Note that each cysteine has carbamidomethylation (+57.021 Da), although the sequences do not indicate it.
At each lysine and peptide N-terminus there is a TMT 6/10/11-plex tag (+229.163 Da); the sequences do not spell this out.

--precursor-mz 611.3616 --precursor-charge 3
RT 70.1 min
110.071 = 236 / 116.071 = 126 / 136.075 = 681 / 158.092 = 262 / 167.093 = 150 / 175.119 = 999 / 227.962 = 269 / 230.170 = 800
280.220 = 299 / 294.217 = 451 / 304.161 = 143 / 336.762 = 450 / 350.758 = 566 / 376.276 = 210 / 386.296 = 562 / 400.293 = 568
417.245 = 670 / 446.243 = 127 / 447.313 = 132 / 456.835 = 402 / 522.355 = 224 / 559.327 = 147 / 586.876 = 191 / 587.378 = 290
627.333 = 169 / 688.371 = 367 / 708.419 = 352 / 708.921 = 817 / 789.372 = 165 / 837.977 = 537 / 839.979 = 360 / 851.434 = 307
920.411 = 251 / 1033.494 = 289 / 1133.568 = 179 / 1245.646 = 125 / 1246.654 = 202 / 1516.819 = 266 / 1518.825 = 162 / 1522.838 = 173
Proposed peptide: KLVLMEQDLER
Probability: 99%
Error: -0.7 ppm | Stretches of unproven order: Q7-D8
Fragment assignments:
  158.092 y1-NH3
  175.119 y1
  230.170 intact tag
  294.217 b1 2+
  304.161 y2
  350.758 b2 2+
  400.293 b3 2+
  417.245 y3
  456.835 b4 2+
  522.355 b5 2+
  586.876 b6 2+
  708.419 b8 2+
  789.372 y6
  920.411 y7
  1033.494 y8
  1245.646 y10

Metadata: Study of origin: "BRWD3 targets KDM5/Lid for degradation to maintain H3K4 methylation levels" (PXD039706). Taxonomy: Drosophila melanogaster. The sample: material: embryos; time: 18-24 h after egg laying; extract: anti-HA immunoprecipitation; mixed conditions: BRWD3-HA IP and Oregon-R control IP, 3 replicates each. Protease used: trypsin. How were the spectra acquired? On Orbitrap Fusion, using HCD.